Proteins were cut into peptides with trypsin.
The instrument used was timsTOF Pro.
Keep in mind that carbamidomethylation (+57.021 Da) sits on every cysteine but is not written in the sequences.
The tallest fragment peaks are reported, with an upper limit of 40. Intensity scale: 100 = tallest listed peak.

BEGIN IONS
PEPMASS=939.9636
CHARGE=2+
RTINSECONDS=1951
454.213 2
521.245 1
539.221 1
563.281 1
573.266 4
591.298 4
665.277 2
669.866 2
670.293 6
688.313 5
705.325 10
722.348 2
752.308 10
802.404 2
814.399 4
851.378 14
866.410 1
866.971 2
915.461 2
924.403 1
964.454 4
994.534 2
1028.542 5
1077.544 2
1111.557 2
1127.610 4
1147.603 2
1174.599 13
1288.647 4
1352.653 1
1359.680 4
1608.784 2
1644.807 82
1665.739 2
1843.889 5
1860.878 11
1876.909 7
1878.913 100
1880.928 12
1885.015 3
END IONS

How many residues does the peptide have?
Number of residues: 17.

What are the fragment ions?
665.277 y5+ | 752.308 y6+ +S | 851.378 y7+ +V | 964.454 y8+ +I | 1077.544 y9+ +L | 1174.599 y10+ +P | 1288.647 y11+ +N | 1359.680 y12+ +A | 1644.807 y15+ +PST | 866.410 y16++ +S | 705.325 b7+ | 915.461 b9+ +PL | 1028.542 b10+ +I | 1127.610 b11+ +V | 722.348 y13-NH3++ | 814.399 y15-NH3++ | 573.266 b6-H2O+ | 1878.913 precursor+

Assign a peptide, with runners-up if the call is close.
FSPSTANPLIVSCGWDK, 99%

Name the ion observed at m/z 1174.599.
Identity of m/z 1174.599: y10+ - the last 10 residues (PLIVSCGWDK), charge 1+.

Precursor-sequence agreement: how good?
From the calculated m/z, 939.9564, an error of +7.7 ppm follows.